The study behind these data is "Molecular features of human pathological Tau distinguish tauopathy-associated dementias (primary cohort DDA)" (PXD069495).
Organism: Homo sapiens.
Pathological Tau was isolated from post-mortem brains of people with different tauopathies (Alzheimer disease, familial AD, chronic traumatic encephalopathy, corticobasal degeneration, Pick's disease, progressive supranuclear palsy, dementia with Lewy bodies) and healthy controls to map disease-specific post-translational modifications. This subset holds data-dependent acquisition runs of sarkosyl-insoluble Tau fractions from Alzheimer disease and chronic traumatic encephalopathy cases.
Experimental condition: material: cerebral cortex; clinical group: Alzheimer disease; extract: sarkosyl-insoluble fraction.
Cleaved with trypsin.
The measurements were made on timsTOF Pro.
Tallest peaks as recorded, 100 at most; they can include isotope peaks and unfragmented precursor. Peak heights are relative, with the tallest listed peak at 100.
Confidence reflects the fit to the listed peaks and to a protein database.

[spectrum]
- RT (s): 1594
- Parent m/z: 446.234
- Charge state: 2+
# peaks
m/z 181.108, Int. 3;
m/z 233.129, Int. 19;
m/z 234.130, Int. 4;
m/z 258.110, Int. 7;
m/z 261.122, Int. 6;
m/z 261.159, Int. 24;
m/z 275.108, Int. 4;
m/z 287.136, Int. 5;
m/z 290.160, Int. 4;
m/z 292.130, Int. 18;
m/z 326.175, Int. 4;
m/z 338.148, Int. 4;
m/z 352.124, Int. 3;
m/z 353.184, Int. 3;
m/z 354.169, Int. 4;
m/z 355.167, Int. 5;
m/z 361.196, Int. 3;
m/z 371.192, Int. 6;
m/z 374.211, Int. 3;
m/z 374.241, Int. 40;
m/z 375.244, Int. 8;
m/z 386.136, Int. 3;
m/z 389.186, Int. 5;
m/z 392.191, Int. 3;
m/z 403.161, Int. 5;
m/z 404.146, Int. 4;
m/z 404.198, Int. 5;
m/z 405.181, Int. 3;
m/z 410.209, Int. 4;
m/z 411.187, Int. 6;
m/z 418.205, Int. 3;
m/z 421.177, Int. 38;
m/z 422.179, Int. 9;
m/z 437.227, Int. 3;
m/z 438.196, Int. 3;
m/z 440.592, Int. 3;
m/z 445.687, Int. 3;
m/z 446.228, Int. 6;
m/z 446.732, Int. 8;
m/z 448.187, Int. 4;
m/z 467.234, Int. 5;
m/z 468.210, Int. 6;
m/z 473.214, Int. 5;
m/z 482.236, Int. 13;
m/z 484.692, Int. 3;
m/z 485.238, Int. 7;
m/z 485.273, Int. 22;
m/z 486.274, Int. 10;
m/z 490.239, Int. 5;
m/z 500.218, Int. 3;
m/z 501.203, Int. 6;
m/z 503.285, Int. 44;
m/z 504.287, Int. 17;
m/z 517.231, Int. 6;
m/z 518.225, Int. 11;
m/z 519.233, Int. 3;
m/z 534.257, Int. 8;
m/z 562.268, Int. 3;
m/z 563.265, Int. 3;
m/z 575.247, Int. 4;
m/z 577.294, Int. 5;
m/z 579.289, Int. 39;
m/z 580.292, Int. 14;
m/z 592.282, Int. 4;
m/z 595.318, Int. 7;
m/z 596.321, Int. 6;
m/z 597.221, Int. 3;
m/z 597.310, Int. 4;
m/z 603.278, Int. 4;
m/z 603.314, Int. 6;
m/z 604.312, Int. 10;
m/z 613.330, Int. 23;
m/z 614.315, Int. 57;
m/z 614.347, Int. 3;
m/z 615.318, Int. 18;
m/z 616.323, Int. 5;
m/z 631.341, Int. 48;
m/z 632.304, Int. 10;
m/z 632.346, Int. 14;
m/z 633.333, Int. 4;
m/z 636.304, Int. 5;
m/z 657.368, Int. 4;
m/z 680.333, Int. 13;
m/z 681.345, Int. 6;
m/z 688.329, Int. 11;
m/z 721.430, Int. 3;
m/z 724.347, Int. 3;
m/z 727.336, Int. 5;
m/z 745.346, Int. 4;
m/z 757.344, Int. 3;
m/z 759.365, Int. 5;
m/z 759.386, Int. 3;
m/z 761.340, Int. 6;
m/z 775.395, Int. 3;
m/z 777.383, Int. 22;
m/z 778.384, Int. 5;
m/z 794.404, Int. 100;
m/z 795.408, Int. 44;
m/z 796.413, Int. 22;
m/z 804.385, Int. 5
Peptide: PYQELGGK
Confidence: 99%
Also possible: -
Modifications: none; Elemental formula: C40H62N10O13; Monoisotopic mass: 890.4498 Da; Intensity explained: 62%; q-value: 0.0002; Taxon: Homo sapiens; Order not shown by the fragments: none
Assigned peaks: y7 (794.404), y6-NH3 (614.315), y6 (631.341), y7 13C (795.408), y5 (503.285), y4 (374.241), y3 (261.159), y6-H2O (613.330), y5-H2O (485.273), y7-NH3 (777.383), y7 13C2 (796.413), a2 (233.129), internal YQ (292.130), y6-NH3 13C (615.318), y5 13C (504.287), y6 13C (632.346), b6 (688.329), b4 (518.225), y5-H2O 13C (486.274), y4 13C (375.244), internal YQEL (534.257), internal QE (258.110), internal QEL (371.192), b4-NH3 (501.203), b2 (261.122), b3 (389.186), y7-NH3 13C (778.384), y6-NH3 13C2 (616.323), b7-H2O (727.336), a2 13C (234.130), b7 (745.346), b4-H2O (500.218), b4 13C (519.233), parent-H2O++ (437.227), internal QEL-H2O (353.184)